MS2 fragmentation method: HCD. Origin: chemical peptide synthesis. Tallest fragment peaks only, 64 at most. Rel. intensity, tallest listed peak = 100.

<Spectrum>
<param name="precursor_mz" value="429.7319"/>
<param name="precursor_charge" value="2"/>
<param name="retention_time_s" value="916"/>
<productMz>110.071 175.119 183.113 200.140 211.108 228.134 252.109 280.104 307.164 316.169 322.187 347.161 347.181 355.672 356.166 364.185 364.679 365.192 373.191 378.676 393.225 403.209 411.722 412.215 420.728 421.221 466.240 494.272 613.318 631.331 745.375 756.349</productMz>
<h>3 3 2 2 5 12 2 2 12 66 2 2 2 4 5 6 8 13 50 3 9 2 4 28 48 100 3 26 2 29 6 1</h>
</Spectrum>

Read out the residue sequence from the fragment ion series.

Taking the precursor at m/z 429.7319 with its charge of 2+, we get a neutral mass of 857.449 Da.

From a start of water plus a proton (19.018), the y ions read from the C-terminal end:
y1 175.119: +156.101 = R
y2 322.187: +147.068 = F
y3 393.225: +71.038 = A
y4 494.272: +101.047 = T
y5 631.331: +137.059 = H
y6 745.375: +114.044 = N
Delta (MH+ - last y): 113.08 = L/I

With a proton (1.007) as the starting point, the b ladder from the N-terminus reads:
b2 228.134: +227.127 = a gap that fits A + R, or L/I + N, or Q + V (order open)
b3 365.192: +137.058 = H
b4 466.240: +101.048 = T
Beyond the last b ion, up to the whole peptide (MH+, less water): 374.21 = unidentified residues

The peptide comes out as INHTAFR, calculated mass 857.451 Da. Caveat: nothing in these steps tells L from I.

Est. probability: 99%
Matched peaks:
* 110.071 = Imm-H
* 175.119 = y1
* 200.140 = a2
* 211.108 = b2-NH3
* 228.134 = b2
* 252.109 = internal NH
* 307.164 = y5-H2O++
* 316.169 = y5++
* 322.187 = y2
* 347.181 = b3-H2O
* 364.185 = y6-H2O++
* 364.679 = y6-NH3++
* 365.192 = b3
* 373.191 = y6++
* 393.225 = y3
* 420.728 = prec-H2O++
* 421.221 = prec-NH3++
* 466.240 = b4
* 494.272 = y4
* 613.318 = y5-H2O
* 631.331 = y5
* 745.375 = y6